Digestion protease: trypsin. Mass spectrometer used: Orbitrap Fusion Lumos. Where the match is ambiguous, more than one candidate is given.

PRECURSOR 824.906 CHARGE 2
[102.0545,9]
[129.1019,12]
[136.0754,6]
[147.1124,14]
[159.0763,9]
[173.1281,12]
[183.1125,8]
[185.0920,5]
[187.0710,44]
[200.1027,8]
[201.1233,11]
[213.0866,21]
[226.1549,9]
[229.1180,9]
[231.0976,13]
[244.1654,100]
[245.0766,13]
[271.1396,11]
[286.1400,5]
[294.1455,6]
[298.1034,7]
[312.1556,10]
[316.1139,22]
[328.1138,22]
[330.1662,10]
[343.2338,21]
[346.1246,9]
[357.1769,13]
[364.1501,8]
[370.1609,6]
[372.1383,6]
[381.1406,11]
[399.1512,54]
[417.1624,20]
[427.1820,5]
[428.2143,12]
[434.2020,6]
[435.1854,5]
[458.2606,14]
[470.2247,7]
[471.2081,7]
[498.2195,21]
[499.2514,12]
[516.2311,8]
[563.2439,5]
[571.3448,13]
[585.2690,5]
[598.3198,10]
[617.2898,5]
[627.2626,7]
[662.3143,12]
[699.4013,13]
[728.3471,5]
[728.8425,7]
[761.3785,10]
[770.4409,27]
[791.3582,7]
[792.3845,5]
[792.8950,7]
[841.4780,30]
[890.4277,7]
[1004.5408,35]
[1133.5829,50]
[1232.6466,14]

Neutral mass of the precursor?
1647.797 Da; that is (m/z − 1.00728) times 2.

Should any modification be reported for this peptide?
Modifications to report: none.

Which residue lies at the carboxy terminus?
The residue is lysine (K).

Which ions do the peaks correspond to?
102.0545 (immonium E) | 129.1019 (y1-H2O) | 136.0754 (immonium Y) | 147.1124 (y1) | 159.0763 (a2) | 173.1281 (internal TV-CO) | 183.1125 (internal TV-H2O) | 187.0710 (b2) | 200.1027 (internal AQ) | 201.1233 (internal TV) | 213.0866 (internal ET-H2O) | 226.1549 (y2-H2O) | 229.1180 (internal VE) | 231.0976 (internal ET) | 244.1654 (y2) | 245.0766 (internal DE) | 271.1396 (internal AAQ) | 298.1034 (b3-H2O) | 312.1556 (internal DVP) | 316.1139 (b3) | 328.1138 (internal DET-H2O) | 330.1662 (internal ETV) | 343.2338 (y3) | 346.1246 (internal DET) | 357.1769 (internal QLD) | 364.1501 (internal EYA) | 399.1512 (b4-H2O) | 417.1624 (b4) | 428.2143 (internal AQLD) | 434.2020 (internal YAAQ) | 435.1854 (internal EYAA) | 458.2606 (y4) | 498.2195 (b5-H2O) | 516.2311 (b5) | 571.3448 (y5) | 627.2626 (b6-H2O) | 699.4013 (y6) | 770.4409 (y7) | 841.4780 (y8) | 1004.5408 (y9) | 1133.5829 (y10) | 1232.6466 (y11)

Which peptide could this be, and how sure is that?
ADETVEYAAQLDVPK, 0.99

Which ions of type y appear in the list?
y1, y2, y3, y4, y5, y6, y7, y8, y9, y10 and y11.

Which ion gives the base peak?
The peak at m/z 244.1654 is y2: the last 2 residues (PK), charge 1+.

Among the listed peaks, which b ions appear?
b2, b3, b4 and b5.

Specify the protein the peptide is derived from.
Secretion protein (CTM53_06745, A0AAJ3RT95), residues 478 to 492 (shared; other genes: 13).